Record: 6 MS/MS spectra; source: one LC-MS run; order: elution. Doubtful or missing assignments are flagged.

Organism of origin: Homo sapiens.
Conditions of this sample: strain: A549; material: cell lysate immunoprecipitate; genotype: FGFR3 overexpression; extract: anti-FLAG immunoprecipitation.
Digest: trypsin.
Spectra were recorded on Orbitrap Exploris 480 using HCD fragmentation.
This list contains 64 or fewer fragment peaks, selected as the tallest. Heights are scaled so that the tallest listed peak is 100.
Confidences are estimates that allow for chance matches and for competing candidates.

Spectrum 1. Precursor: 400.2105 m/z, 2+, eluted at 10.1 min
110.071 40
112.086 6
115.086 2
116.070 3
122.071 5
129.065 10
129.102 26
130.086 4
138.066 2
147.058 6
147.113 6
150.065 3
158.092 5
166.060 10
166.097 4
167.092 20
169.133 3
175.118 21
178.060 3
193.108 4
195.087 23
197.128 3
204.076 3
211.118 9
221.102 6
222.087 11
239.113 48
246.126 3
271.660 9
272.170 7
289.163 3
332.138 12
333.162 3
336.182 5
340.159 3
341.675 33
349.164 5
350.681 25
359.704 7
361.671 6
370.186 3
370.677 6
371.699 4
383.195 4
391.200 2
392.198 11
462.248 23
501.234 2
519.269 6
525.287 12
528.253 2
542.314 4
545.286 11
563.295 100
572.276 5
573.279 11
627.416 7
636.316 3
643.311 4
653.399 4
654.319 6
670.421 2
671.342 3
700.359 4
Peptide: RAEGNPR
Match confidence: probable, 90%
Error: -4.0 ppm; Explained intensity: 10%; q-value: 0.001; Observed mass: 798.406 Da
Ion assignments:
110.071 40 ?
112.086 6 immonium R-NH3
115.086 2 ?
116.070 3 ?
122.071 5 ?
129.065 10 ?
129.102 26 ?
130.086 4 ?
138.066 2 ?
147.058 6 ?
147.113 6 ?
150.065 3 ?
158.092 5 y1-NH3+
166.060 10 ?
166.097 4 ?
167.092 20 ?
169.133 3 ?
175.118 21 y1+
178.060 3 ?
193.108 4 ?
195.087 23 ?
197.128 3 ?
204.076 3 ?
211.118 9 b2-NH3+
221.102 6 ?
222.087 11 ?
239.113 48 ?
246.126 3 ?
271.660 9 ?
272.170 7 y2+
289.163 3 ?
332.138 12 ?
333.162 3 ?
336.182 5 ?
340.159 3 b3-NH3+
341.675 33 ?
349.164 5 ?
350.681 25 ?
359.704 7 ?
361.671 6 ?
370.186 3 ?
370.677 6 ?
371.699 4 ?
383.195 4 ?
391.200 2 parent-H2O++
392.198 11 ?
462.248 23 ?
501.234 2 ?
519.269 6 ?
525.287 12 ?
528.253 2 b5+
542.314 4 ?
545.286 11 ?
563.295 100 ?
572.276 5 y5+
573.279 11 ?
627.416 7 ?
636.316 3 ?
643.311 4 y6+
653.399 4 ?
654.319 6 ?
670.421 2 ?
671.342 3 ?
700.359 4 ?

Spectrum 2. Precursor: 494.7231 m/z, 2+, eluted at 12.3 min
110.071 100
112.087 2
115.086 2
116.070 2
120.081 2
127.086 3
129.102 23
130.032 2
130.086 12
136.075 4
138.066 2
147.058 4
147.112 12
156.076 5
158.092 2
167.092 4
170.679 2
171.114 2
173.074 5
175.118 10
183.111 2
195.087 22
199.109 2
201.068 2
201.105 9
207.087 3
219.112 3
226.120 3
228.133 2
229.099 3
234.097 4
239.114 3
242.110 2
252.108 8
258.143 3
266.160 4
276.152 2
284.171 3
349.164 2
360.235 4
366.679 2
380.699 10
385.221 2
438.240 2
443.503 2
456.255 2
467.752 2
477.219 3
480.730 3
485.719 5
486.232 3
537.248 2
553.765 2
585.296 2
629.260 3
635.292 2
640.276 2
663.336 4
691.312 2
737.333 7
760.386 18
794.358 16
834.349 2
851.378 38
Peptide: HGGPQYC[+71.0371]R
Match confidence: probable, 90%
Observed mass: 987.432 Da
Ion assignments:
110.071 100 immonium H
112.087 2 immonium R-NH3
115.086 2 ?
116.070 2 ?
120.081 2 ?
127.086 3 ?
129.102 23 ?
130.032 2 ?
130.086 12 ?
136.075 4 immonium Y
138.066 2 ?
147.058 4 ?
147.112 12 ?
156.076 5 ?
158.092 2 y1-NH3+
167.092 4 a2+
170.679 2 ?
171.114 2 ?
173.074 5 ?
175.118 10 y1+
183.111 2 ?
195.087 22 b2+
199.109 2 ?
201.068 2 ?
201.105 9 ?
207.087 3 ?
219.112 3 ?
226.120 3 int(PQ)
228.133 2 ?
229.099 3 ?
234.097 4 b3-H2O+
239.114 3 b5++
242.110 2 ?
252.108 8 b3+
258.143 3 ?
266.160 4 ?
276.152 2 ?
284.171 3 ?
349.164 2 b4+
360.235 4 ?
366.679 2 ?
380.699 10 ?
385.221 2 ?
438.240 2 ?
443.503 2 ?
456.255 2 ?
467.752 2 ?
477.219 3 b5+
480.730 3 ?
485.719 5 parent-H2O++
486.232 3 ?
537.248 2 ?
553.765 2 ?
585.296 2 ?
629.260 3 ?
635.292 2 ?
640.276 2 b6+
663.336 4 ?
691.312 2 ?
737.333 7 y5+
760.386 18 ?
794.358 16 y6+
834.349 2 y7-NH3+
851.378 38 y7+

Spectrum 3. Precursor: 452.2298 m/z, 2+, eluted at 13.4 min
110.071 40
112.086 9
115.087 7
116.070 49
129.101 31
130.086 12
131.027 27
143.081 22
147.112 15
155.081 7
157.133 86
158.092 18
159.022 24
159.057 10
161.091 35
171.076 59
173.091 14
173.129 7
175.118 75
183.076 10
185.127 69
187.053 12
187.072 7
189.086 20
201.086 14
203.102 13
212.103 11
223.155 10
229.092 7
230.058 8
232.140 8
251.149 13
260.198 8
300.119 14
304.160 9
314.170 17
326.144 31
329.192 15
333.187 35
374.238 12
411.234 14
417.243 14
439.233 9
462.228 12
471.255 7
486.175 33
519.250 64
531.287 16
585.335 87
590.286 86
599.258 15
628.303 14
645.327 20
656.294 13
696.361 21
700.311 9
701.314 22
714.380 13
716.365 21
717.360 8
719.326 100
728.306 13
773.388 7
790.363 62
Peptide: LAEAGETGR
Match confidence: secure, 99%
Error: -0.8 ppm; Explained intensity: 45%; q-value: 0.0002; Observed mass: 902.445 Da
Ion assignments:
110.071 40 ?
112.086 9 immonium R-NH3
115.087 7 ?
116.070 49 ?
129.101 31 ?
130.086 12 ?
131.027 27 ?
143.081 22 ?
147.112 15 ?
155.081 7 ?
157.133 86 a2+
158.092 18 y1-NH3+
159.022 24 ?
159.057 10 ?
161.091 35 ?
171.076 59 ?
173.091 14 int(AE-CO)
173.129 7 ?
175.118 75 y1+
183.076 10 int(AE-H2O)
185.127 69 b2+
187.053 12 ?
187.072 7 int(GE)
189.086 20 ?
201.086 14 int(AE)
203.102 13 ?
212.103 11 ?
223.155 10 ?
229.092 7 ?
230.058 8 ?
232.140 8 y2+
251.149 13 ?
260.198 8 ?
300.119 14 ?
304.160 9 ?
314.170 17 b3+
326.144 31 ?
329.192 15 ?
333.187 35 y3+
374.238 12 ?
411.234 14 ?
417.243 14 ?
439.233 9 ?
462.228 12 y4+
471.255 7 ?
486.175 33 ?
519.250 64 y5+
531.287 16 ?
585.335 87 ?
590.286 86 y6+
599.258 15 ?
628.303 14 ?
645.327 20 ?
656.294 13 ?
696.361 21 ?
700.311 9 ?
701.314 22 y7-H2O+
714.380 13 ?
716.365 21 ?
717.360 8 ?
719.326 100 y7+
728.306 13 ?
773.388 7 ?
790.363 62 y8+

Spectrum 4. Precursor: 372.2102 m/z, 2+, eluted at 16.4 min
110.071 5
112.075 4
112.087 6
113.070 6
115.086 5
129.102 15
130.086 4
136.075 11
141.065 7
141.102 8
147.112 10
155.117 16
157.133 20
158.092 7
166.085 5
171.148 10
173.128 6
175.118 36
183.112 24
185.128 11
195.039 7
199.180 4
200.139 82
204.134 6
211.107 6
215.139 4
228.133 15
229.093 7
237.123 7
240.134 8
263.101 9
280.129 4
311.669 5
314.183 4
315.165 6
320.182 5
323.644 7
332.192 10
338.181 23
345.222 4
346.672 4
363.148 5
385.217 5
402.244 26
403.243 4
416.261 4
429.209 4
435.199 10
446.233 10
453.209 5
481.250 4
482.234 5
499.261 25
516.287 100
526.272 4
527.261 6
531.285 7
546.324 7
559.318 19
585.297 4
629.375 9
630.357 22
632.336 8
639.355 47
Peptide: NLNGGLR
Match confidence: secure, 99%
Error: -3.7 ppm; Explained intensity: 42%; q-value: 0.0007; Observed mass: 742.406 Da
Ion assignments:
110.071 5 ?
112.075 4 ?
112.087 6 immonium R-NH3
113.070 6 ?
115.086 5 ?
129.102 15 ?
130.086 4 ?
136.075 11 ?
141.065 7 ?
141.102 8 ?
147.112 10 ?
155.117 16 ?
157.133 20 ?
158.092 7 y1-NH3+
166.085 5 ?
171.148 10 ?
173.128 6 ?
175.118 36 y1+
183.112 24 ?
185.128 11 ?
195.039 7 ?
199.180 4 ?
200.139 82 a2+
204.134 6 ?
211.107 6 b2-NH3+
215.139 4 ?
228.133 15 b2+
229.093 7 int(NGG)
237.123 7 ?
240.134 8 ?
263.101 9 ?
280.129 4 ?
311.669 5 ?
314.183 4 a3+
315.165 6 ?
320.182 5 ?
323.644 7 ?
332.192 10 ?
338.181 23 ?
345.222 4 y3+
346.672 4 ?
363.148 5 ?
385.217 5 y4-NH3+
402.244 26 y4+
403.243 4 ?
416.261 4 ?
429.209 4 ?
435.199 10 ?
446.233 10 ?
453.209 5 ?
481.250 4 ?
482.234 5 ?
499.261 25 y5-NH3+
516.287 100 y5+
526.272 4 ?
527.261 6 ?
531.285 7 ?
546.324 7 ?
559.318 19 ?
585.297 4 ?
629.375 9 y6+
630.357 22 ?
632.336 8 ?
639.355 47 ?

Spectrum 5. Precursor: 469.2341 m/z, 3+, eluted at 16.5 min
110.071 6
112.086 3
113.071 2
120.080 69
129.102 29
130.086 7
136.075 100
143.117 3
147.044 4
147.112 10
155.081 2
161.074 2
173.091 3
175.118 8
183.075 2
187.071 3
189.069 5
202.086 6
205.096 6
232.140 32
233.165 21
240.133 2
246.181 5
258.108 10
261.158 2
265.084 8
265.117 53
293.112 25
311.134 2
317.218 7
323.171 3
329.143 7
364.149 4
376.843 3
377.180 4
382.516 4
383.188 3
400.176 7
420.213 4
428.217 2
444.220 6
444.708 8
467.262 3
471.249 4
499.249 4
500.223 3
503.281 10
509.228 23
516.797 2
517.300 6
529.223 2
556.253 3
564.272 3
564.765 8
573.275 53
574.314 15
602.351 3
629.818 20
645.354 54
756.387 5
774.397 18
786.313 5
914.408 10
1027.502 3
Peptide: FLKENC[+71.0371]RPDGR
Match confidence: probable, 90%
Observed mass: 1404.680 Da
Ion assignments:
110.071 6 ?
112.086 3 immonium R-NH3
113.071 2 ?
120.080 69 immonium F
129.102 29 ?
130.086 7 ?
136.075 100 ?
143.117 3 ?
147.044 4 ?
147.112 10 ?
155.081 2 ?
161.074 2 ?
173.091 3 ?
175.118 8 y1+
183.075 2 ?
187.071 3 ?
189.069 5 ?
202.086 6 ?
205.096 6 ?
232.140 32 y2+
233.165 21 a2+
240.133 2 ?
246.181 5 ?
258.108 10 ?
261.158 2 b2+
265.084 8 ?
265.117 53 ?
293.112 25 ?
311.134 2 ?
317.218 7 ?
323.171 3 ?
329.143 7 ?
364.149 4 ?
376.843 3 ?
377.180 4 ?
382.516 4 y9+++
383.188 3 ?
400.176 7 ?
420.213 4 y10+++
428.217 2 ?
444.220 6 y4+
444.708 8 y7++
467.262 3 ?
471.249 4 ?
499.249 4 ?
500.223 3 y8-H2O++
503.281 10 ?
509.228 23 y8++
516.797 2 ?
517.300 6 ?
529.223 2 ?
556.253 3 ?
564.272 3 y9-H2O++
564.765 8 y9-NH3++
573.275 53 y9++
574.314 15 ?
602.351 3 ?
629.818 20 y10++
645.354 54 ?
756.387 5 ?
774.397 18 ?
786.313 5 ?
914.408 10 ?
1027.502 3 ?

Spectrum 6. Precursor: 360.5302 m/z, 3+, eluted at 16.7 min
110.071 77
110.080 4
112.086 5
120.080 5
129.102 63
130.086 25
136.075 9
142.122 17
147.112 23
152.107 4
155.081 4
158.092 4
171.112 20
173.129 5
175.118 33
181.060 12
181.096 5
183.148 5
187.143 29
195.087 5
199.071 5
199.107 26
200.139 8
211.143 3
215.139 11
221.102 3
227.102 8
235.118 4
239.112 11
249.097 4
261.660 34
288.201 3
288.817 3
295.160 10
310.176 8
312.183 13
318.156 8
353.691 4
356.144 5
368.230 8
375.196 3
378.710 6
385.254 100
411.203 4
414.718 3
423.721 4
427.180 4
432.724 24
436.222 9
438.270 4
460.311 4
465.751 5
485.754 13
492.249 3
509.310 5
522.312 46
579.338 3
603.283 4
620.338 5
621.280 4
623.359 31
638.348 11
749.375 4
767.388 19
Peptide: ITPEEAKYK with an M+1 precursor
Match confidence: favoured, 80%
Close rivals: KADAATSFLR, outside chance, 15%
Observed mass: 1078.569 Da (M+1 peak)
Ion assignments for the first candidate:
110.071 77 ?
110.080 4 ?
112.086 5 ?
120.080 5 ?
129.102 63 y1-H2O+
130.086 25 y1-NH3+
136.075 9 immonium Y
142.122 17 ?
147.112 23 y1+
152.107 4 ?
155.081 4 ?
158.092 4 ?
171.112 20 ?
173.129 5 ?
175.118 33 ?
181.060 12 ?
181.096 5 ?
183.148 5 ?
187.143 29 a2+
195.087 5 ?
199.071 5 ?
199.107 26 ?
200.139 8 ?
211.143 3 ?
215.139 11 b2+
221.102 3 ?
227.102 8 ?
235.118 4 ?
239.112 11 ?
249.097 4 ?
261.660 34 ?
288.201 3 ?
288.817 3 y7+++
295.160 10 ?
310.176 8 y2+
312.183 13 ?
318.156 8 ?
353.691 4 ?
356.144 5 int(PEE)
368.230 8 ?
375.196 3 y6-H2O++
378.710 6 ?
385.254 100 ?
411.203 4 ?
414.718 3 ?
423.721 4 y7-H2O++
427.180 4 int(PEEA)
432.724 24 y7++
436.222 9 ?
438.270 4 y3+
460.311 4 ?
465.751 5 ?
485.754 13 ?
492.249 3 ?
509.310 5 y4+
522.312 46 ?
579.338 3 ?
603.283 4 ?
620.338 5 y5-H2O+
621.280 4 ?
623.359 31 ?
638.348 11 y5+
749.375 4 y6-H2O+
767.388 19 y6+